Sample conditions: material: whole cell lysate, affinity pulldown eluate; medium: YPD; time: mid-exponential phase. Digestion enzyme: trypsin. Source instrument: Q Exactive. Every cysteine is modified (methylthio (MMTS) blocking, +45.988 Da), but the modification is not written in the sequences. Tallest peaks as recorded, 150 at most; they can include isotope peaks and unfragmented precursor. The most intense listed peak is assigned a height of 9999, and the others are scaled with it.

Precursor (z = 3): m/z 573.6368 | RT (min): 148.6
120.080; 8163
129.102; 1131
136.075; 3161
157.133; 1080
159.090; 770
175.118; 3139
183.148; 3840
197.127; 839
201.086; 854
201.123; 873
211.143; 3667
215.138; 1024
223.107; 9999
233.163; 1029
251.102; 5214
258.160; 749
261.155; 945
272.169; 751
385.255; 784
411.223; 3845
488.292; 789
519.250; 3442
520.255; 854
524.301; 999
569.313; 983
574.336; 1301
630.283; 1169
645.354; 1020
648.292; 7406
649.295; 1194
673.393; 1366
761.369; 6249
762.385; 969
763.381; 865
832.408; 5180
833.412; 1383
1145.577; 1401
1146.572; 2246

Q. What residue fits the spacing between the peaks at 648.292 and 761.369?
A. Gap 113.077: leucine or isoleucine (L/I), residue mass 113.084.

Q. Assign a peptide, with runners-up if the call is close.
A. SYLPIAELAIENTER - almost certain, 99%

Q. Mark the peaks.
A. 175.118 -> y(1), 519.250 -> y(4), 648.292 -> y(5), 761.369 -> y(6), 832.408 -> y(7), 1145.577 -> y(10), 251.102 -> b(2), 645.354 -> b(6), 630.283 -> y(5)-H2O, 223.107 -> a(2), 183.148 -> int. LP-CO, 201.086 -> int. AE, 211.143 -> int. LP, 411.223 -> int. PIAE, 524.301 -> int. PIAEL, 136.075 -> Imm-Y, 520.255 -> y(4) isotope, 649.295 -> y(5) isotope, 833.412 -> y(7) isotope

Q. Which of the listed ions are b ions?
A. b2 and b6.